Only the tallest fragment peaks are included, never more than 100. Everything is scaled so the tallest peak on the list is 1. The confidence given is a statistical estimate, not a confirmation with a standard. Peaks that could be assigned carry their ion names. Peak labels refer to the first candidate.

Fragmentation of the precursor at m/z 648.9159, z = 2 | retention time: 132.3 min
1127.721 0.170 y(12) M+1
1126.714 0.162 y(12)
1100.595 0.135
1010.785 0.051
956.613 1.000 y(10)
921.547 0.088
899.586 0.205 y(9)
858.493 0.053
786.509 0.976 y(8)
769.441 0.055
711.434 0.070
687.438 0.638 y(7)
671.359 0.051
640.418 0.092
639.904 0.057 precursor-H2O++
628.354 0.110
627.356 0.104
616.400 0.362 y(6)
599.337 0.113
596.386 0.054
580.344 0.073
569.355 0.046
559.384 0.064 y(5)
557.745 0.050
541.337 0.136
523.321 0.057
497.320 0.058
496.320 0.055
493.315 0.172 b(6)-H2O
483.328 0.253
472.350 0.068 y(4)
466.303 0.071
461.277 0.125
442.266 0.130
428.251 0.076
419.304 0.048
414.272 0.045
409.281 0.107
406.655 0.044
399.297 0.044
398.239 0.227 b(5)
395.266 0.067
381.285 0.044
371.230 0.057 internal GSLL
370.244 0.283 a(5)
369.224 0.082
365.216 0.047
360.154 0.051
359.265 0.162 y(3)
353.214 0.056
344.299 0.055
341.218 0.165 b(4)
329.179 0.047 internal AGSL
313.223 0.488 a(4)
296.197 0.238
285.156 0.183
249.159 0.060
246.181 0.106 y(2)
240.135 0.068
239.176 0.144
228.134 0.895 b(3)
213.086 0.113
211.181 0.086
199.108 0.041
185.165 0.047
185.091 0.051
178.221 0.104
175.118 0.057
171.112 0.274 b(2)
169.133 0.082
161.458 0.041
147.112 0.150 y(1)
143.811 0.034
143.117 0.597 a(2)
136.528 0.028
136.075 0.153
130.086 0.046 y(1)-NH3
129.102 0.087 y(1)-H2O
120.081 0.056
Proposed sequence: GLGLGIVAGSLLVK (prob. 99%)
PTMs: none
Precursor error: -0.3 ppm
Matched intensity: 63%
Backbone bonds with an ion: 12 of 13
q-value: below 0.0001
From protein: Mannose-P-dolichol utilization defect 1 protein (MPDU1, O75352)
Observed mass: 1295.817 Da
Order taken from the database: G1-L2

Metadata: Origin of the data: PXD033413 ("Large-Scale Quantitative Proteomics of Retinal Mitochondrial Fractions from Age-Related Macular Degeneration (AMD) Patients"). Species: Homo sapiens. Sample details: material: retinal pigment epithelium, organelle-enriched fraction; clinical group: early AMD (Minnesota Grading System stage 2). The protease used was trypsin. The spectra were recorded on Orbitrap Fusion Lumos.